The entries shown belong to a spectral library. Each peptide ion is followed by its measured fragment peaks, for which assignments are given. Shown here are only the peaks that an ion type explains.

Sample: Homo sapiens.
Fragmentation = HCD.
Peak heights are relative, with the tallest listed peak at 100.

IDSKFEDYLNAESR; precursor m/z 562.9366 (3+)
- 120.081 24 "immonium F"
- 136.076 54 "immonium Y"
- 158.093 7 "y1-NH3"
- 175.119 23 "y1"
- 186.088 5 "int NA"
- 201.123 17 "a2"
- 216.134 7 "int SK"
- 229.118 13 "b2"
- 245.125 6 "y2-NH3"
- 262.151 31 "y2"
- 391.193 26 "y3"
- 462.230 31 "y4"
- 559.247 18 "y5-NH3"
- 576.273 100 "y5"
- 672.331 7 "y6-NH3"
- 689.358 21 "y6"
- 720.357 8 "b6"
- 835.379 26 "b7"
- 852.413 9 "y7"
- 967.447 7 "y8"
- 970.455 4 "a8"
- 980.435 7 "b8-H2O"
- 998.446 23 "b8"
- 1096.488 9 "y9"
- 1243.558 10 "y10"
P(correct): 99%

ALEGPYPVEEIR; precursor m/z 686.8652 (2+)
- 102.056 5 "immonium E"
- 127.088 5 "int GP-CO"
- 136.076 13 "immonium Y"
- 155.083 15 "int GP"
- 157.135 61 "a2"
- 175.120 13 "y1"
- 185.130 50 "b2"
- 233.130 14 "int PY-CO"
- 261.125 7 "int PY"
- 288.205 12 "y2"
- 318.147 6 "int GPY"
- 371.711 14 "y6 2+"
- 417.248 6 "y3"
- 501.768 6 "y8 2+"
- 530.279 6 "y9 2+"
- 546.290 10 "y4"
- 645.365 8 "y5"
- 742.414 100 "y6"
- 905.471 11 "y7"
- 1002.536 41 "y8"
- 1059.552 58 "y9"
- 1170.584 7 "y10-H2O"
- 1188.599 20 "y10"
P(correct): 99%

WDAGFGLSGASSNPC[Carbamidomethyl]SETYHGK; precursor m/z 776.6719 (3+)
- 110.071 10 "immonium H"
- 120.081 14 "immonium F"
- 136.076 8 "immonium Y"
- 145.061 7 "int SG"
- 147.113 7 "y1"
- 159.092 78 "immonium W"
- 204.134 22 "y2"
- 216.098 11 "int SGA"
- 230.096 8 "int PC[Carbamidomethyl]-CO"
- 244.093 10 "int DAG"
- 258.091 12 "int PC[Carbamidomethyl]"
- 258.145 7 "int GLS"
- 262.118 10 "int GFG"
- 274.119 11 "a2"
- 302.114 31 "b2"
- 333.156 10 "int AGFG"
- 341.194 42 "y3"
- 504.256 15 "y4"
- 539.734 37 "y9 2+"
- 605.304 23 "y5"
- 734.349 9 "y6"
- 821.378 36 "y7"
- 981.410 18 "y8"
- 1078.462 100 "y9"
- 1192.501 10 "y10"
- 1279.544 14 "y11"
- 1366.567 17 "y12"
- 1494.636 10 "y14"
- 1581.660 10 "y15"
P(correct): 99%

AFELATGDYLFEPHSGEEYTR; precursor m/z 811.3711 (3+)
- 120.081 53 "immonium F"
- 136.075 12 "immonium Y"
- 155.081 11 "int AT-H2O"
- 173.092 5 "int AT"
- 175.118 16 "y1"
- 185.128 12 "int LA"
- 191.117 67 "a2"
- 219.112 82 "b2"
- 249.122 5 "int FE-CO"
- 274.102 5 "int TGD"
- 277.117 13 "int FE"
- 336.118 11 "int GDY"
- 348.155 58 "b3"
- 461.238 11 "b4"
- 489.715 9 "y8 2+"
- 538.237 30 "y9 2+"
- 593.757 5 "y10-H2O 2+"
- 676.294 5 "y11 2+"
- 732.834 13 "y12 2+"
- 754.336 5 "y6"
- 805.379 11 "b8"
- 814.360 16 "y13 2+"
- 841.363 16 "y7"
- 900.400 18 "y15 2+"
- 900.897 29 "y15 2+ isotope"
- 950.918 31 "y16 2+"
- 977.924 5 "y17-NH3 2+"
- 978.413 6 "y8"
- 986.438 27 "y17 2+"
- 1042.974 12 "y18 2+"
- 1075.475 100 "y9"
- 1204.524 22 "y10"
- 1351.574 16 "y11"
P(correct): 99%

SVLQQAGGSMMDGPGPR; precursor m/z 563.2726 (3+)
- 101.072 8 "immonium Q"
- 104.054 64 "immonium M"
- 155.082 7 "int GP"
- 159.114 48 "a2"
- 175.120 20 "y1"
- 187.109 27 "b2"
- 191.086 9 "int SM-CO"
- 213.628 12 "y4 2+"
- 219.081 7 "int SM"
- 242.152 16 "int LQ"
- 247.076 6 "int MD"
- 255.146 7 "y2-NH3"
- 257.127 9 "int QQ"
- 272.173 11 "y2"
- 300.194 9 "b3"
- 329.196 14 "y3"
- 356.165 6 "y7-H2O 2+"
- 370.211 6 "int LQQ"
- 409.223 6 "y4-NH3"
- 426.249 29 "y4"
- 428.253 6 "b4"
- 466.242 7 "y5-NH3"
- 483.271 100 "y5"
- 580.286 7 "y6-H2O"
- 598.298 78 "y6"
- 621.772 5 "y13-H2O 2+"
- 729.339 56 "y7"
- 810.413 11 "b9-H2O"
- 811.405 6 "b9-NH3"
- 828.433 9 "b9"
- 860.381 15 "y8"
- 1061.460 8 "y11"
P(correct): 99%